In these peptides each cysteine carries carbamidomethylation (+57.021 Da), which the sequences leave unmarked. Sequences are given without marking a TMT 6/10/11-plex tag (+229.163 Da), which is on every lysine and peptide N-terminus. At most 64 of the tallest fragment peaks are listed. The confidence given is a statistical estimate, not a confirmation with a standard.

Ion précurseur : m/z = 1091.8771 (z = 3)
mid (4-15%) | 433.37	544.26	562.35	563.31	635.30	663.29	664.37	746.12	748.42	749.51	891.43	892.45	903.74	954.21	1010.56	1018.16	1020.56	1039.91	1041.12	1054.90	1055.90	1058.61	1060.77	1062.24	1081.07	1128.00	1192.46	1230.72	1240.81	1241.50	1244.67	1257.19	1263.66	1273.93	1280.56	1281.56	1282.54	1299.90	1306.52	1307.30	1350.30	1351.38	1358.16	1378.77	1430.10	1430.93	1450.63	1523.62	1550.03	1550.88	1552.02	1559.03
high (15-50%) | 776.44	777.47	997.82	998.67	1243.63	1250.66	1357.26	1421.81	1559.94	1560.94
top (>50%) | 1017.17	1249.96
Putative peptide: WCSLPYEDSTWELKEDVDEGK (firm, 99%)
Modified residues: only the fixed ones
Chemical formula: C138[13C]12H224N29[15N]3O47S
Calculated mass: 3272.6156 Da
Mass error: -1.9 ppm
Bonds covered: 10 of 20
Species: Homo sapiens
Ion assignments: y(2) at 433.37; y(3)-18 at 544.26; y(3) at 562.35; y(3)+i at 563.31; a(3) at 635.30; b(3) at 663.29; y(9)^2 at 746.12; a(4) at 748.42; y(5) or b(4) at 776.44; y(6) at 891.43; y(11)^2 at 903.74; y(12)^2 at 954.21; y(13)^2 at 997.82; y(7) at 1020.56; b(14)^2 at 1128.00; y(17)^2 or b(16)^2 at 1249.96; b(8) at 1280.56; b(8)+i at 1281.56; y(20)^2 at 1430.10; b(10)-18 at 1450.63

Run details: The sample under study is from Homo sapiens. Sample conditions: fraction: 2. Enzyme: trypsin. Note that the data were acquired on Orbitrap Fusion Lumos with CID fragmentation. Low-resolution MS/MS; allow 0.5 m/z on fragment masses.